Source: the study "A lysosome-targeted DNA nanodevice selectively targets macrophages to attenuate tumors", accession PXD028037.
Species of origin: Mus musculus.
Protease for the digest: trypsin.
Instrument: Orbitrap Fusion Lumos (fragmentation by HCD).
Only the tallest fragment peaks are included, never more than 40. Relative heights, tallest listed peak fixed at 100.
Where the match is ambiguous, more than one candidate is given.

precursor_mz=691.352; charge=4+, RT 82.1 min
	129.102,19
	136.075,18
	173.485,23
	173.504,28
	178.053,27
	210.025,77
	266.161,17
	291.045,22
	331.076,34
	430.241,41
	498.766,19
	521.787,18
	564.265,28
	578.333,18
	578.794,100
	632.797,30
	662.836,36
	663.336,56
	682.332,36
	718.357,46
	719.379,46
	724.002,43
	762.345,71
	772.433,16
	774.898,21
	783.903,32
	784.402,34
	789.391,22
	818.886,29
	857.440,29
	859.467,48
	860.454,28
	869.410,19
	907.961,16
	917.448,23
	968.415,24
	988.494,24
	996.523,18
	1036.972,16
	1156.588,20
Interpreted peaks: 266.16 b2, 430.24 y4, 498.77 y10(2+), 662.84 y14(2+), 663.34 b12(2+), 682.33 y20(3+), 719.38 y15(2+), 772.43 y8, 774.90 y16-18(2+), 783.90 y16(2+), 784.40 y16(2+) isotope, 857.44 y17(2+), 859.47 y9, 907.96 y18(2+), 996.52 y10
Proposed sequence: HKPGAVQETTFELGGDVHSGTALPASR (prob. 0.90)
Theoretical neutral mass: 2761.3784 Da | Intensity explained: 36% | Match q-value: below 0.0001 | From protein: Afadin (Afdn, Q9QZQ1) | Location: 524-550 | Protein's organism: Mus musculus | Neutral mass: 2761.379 Da | Stretches of unproven order: H1-K2, P3-Q7, E8-T9, G14-V17, G20-L23, P24-R27